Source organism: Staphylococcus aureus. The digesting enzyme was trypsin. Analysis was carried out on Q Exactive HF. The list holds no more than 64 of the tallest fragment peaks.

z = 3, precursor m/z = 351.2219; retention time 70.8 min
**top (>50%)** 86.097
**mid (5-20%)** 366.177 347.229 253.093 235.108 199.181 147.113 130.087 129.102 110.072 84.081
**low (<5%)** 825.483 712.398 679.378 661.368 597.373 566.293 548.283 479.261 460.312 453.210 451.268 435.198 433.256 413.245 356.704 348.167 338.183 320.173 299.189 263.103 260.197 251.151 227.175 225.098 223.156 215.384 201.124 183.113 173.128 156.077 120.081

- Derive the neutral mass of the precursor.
  Applying (m/z − 1.00728) × 3 yields 1050.644 Da.

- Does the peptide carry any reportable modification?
  No, nothing to report.

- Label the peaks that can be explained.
    86.10 imm. L/I
  199.18 a2
  84.08 imm. K-17
  366.18 internal LDH
  130.09 y1-17
  147.11 y1
  110.07 imm. H
  129.10 y1-18
  253.09 internal DH
  347.23 y3
  251.15 internal HI
  299.19 y5(2+)
  712.40 y6
  460.31 y4
  453.21 internal DHIS
  223.16 internal HI-28
  451.27 internal HISL
  597.37 y5
  173.13 internal IS-28
  479.26 internal ILDH
  201.12 internal IS
  338.18 internal HIS
  260.20 y2
  183.11 internal IS-18
  225.10 internal DH-28
  320.17 internal HIS-18
  356.70 y6(2+)
  825.48 y7
  227.18 b2
  413.25 y7(2+)

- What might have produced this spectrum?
  IILDHISLK
ID confidence: 99%

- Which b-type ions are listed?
  b2.

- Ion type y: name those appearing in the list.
  y1, y2, y3, y4, y5, y6 and y7.

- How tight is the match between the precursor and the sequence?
  The theoretical value, m/z 351.2219, yields a relative error of +0.1 ppm.

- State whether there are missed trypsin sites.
  None.